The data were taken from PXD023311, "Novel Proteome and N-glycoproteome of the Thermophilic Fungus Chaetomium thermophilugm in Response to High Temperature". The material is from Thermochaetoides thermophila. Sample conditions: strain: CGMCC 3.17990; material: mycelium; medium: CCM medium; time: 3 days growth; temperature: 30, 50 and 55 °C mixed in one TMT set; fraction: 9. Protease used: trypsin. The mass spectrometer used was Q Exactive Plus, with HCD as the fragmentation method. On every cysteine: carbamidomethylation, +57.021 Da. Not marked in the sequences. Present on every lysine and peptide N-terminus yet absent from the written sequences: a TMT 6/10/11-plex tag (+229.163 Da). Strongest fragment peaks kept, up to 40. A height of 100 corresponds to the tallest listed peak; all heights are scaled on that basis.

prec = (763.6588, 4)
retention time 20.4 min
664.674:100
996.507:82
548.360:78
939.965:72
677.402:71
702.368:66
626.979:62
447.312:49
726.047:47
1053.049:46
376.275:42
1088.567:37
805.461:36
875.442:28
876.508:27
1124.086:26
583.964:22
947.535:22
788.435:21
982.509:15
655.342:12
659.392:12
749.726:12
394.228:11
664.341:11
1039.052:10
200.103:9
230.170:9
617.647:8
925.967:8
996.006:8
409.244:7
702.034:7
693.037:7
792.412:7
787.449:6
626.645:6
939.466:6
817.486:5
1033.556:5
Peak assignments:
m/z 664.674: b13^3
m/z 996.507: b13^2
m/z 548.360: y3
m/z 939.965: b12^2
m/z 677.402: y4
m/z 702.368: b14^3
m/z 626.979: b12^3
m/z 447.312: y2
m/z 726.047: b15^3
m/z 1053.049: b14^2
m/z 376.275: y1
m/z 1088.567: b15^2
m/z 805.461: y5
m/z 875.442: b11^2
m/z 1124.086: b16^2
m/z 583.964: b11^3
m/z 947.535: y7
m/z 788.435: y5-NH3
m/z 659.392: y4-H2O
m/z 749.726: b16^3
m/z 394.228: y5-H2O^2
m/z 200.103: int(AQ)
m/z 230.170: intact tag
m/z 409.244: b3^2
m/z 792.412: b17^3
m/z 787.449: y5-H2O
m/z 817.486: b3
m/z 1033.556: b5
Sequences that fit:
* KDDTDRAPNYDELLAAQETAK 99%
Modifications: only the fixed ones
Formula: C123[13C]12H218N31[15N]3O45
Precursor error: -2.2 ppm
Matched intensity: 89%
Backbone bonds with an ion: 12 of 20
Protein: Probable endonuclease LCL3 (CTHT_0013430, G0S1F7)
Protein's organism: Chaetomium thermophilum
Observed mass: 3050.606 Da
Order not shown by the fragments: K1-D3, T4-D5, R6-D11